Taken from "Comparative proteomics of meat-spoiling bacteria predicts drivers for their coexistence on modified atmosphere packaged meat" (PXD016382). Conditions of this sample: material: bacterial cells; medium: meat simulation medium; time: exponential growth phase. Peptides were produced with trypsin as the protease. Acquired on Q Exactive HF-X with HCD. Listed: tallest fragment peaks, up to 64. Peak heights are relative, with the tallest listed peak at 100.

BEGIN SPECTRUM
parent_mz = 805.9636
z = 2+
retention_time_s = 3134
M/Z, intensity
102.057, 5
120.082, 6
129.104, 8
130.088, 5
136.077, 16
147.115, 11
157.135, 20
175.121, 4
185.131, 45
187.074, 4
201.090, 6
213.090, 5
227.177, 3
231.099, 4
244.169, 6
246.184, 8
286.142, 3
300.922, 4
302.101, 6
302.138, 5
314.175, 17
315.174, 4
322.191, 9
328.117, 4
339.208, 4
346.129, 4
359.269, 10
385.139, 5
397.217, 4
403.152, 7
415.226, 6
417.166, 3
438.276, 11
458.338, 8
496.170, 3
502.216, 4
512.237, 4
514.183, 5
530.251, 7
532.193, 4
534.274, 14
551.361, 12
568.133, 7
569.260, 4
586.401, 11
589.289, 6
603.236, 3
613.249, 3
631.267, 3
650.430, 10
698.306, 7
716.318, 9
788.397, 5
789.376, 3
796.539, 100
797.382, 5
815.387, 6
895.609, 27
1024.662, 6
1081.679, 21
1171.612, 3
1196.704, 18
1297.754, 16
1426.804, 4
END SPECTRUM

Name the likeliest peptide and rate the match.
LAETDGEVPIGAVIVK
Reliability: 99%

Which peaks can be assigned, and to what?
147.115: y1 | 246.184: y2 | 359.269: y3 | 458.338: y4 | 586.401: y6 | 796.539: y8 | 895.609: y9 | 1024.662: y10 | 1081.679: y11 | 1196.704: y12 | 1297.754: y13 | 1426.804: y14 | 185.131: b2 | 314.175: b3 | 415.226: b4 | 530.251: b5 | 716.318: b7 | 815.387: b8 | 129.104: y1-H2O | 130.088: y1-NH3 | 397.217: b4-H2O | 512.237: b5-H2O | 569.260: b6-H2O | 698.306: b7-H2O | 797.382: b8-H2O | 157.135: a2 | 187.074: int GE | 201.090: int AE | 213.090: int ET-H2O | 231.099: int ET | 286.142: int GEV | 302.101: int DGE | 302.138: int AET | 328.117: int ETD-H2O | 339.208: int PIGA | 346.129: int ETD | 403.152: int ETDG | 417.166: int AETD | 438.276: int PIGAV | 551.361: int PIGAVI | 102.057: immonium E

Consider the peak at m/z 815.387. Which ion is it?
The peak at m/z 815.387 is assigned to b8, which represents the first 8 residues (LAETDGEV), charge 1+.